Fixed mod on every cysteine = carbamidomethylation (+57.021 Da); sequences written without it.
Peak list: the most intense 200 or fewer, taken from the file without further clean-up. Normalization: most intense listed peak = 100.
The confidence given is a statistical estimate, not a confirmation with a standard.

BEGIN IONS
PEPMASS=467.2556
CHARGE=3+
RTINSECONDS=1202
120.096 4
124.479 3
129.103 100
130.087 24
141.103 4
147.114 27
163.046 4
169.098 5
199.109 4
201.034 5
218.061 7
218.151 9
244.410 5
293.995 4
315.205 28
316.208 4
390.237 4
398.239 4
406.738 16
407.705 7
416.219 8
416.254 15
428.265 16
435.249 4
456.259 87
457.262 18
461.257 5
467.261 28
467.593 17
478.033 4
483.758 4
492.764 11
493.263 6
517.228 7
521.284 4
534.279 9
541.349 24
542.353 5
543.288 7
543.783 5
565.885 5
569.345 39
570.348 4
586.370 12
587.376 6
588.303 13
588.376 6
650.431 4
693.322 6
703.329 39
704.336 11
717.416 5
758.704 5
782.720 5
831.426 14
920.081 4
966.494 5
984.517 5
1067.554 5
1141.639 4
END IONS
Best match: RLGEIKN[Deamidated]GDTPAK [99%]
Modifications: deamidation on N7
Calculated mass: 1398.7467 Da
Intensity explained: 84%
Bond coverage: 9 of 12
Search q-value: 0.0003
Order not shown by the fragments: R1-E4
Peak annotations: 129.103 -> y1-H2O, 130.087 -> y1-NH3, 141.103 -> internal PA-CO, 147.114 -> y1, 169.098 -> internal PA, 199.109 -> internal TP, 218.151 -> y2, 315.205 -> y3, 316.208 -> y3 iso1, 398.239 -> y4-H2O, 406.738 -> b7++, 407.705 -> y8-NH3++, 416.219 -> y8++, 416.254 -> y4, 428.265 -> a4, 435.249 -> b8++, 456.259 -> b4, 457.262 -> b4 iso1, 461.257 -> p-H2O+++, 467.261 -> p+++, 467.593 -> p+++ iso1, 483.758 -> b9-H2O++, 492.764 -> b9++, 493.263 -> b9++ iso1, 534.279 -> b10-H2O++, 541.349 -> a5, 542.353 -> a5 iso1, 543.288 -> b10++, 569.345 -> b5, 570.348 -> b5 iso1, 588.303 -> y6, 703.329 -> y7, 704.336 -> y7 iso1, 831.426 -> y8, 984.517 -> b9, 1067.554 -> b10-H2O

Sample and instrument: The sample originates from Trichoplusia ni. Recorded for this sample: strain: High Five cells; material: purified recombinant human UBR4/KCMF1/CALM1 complex with copurified insect proteins; extract: HisTrap affinity and size-exclusion purification. The sample was digested using trypsin. Mass spectrometer: Orbitrap Exploris 480. Fragmentation method: HCD.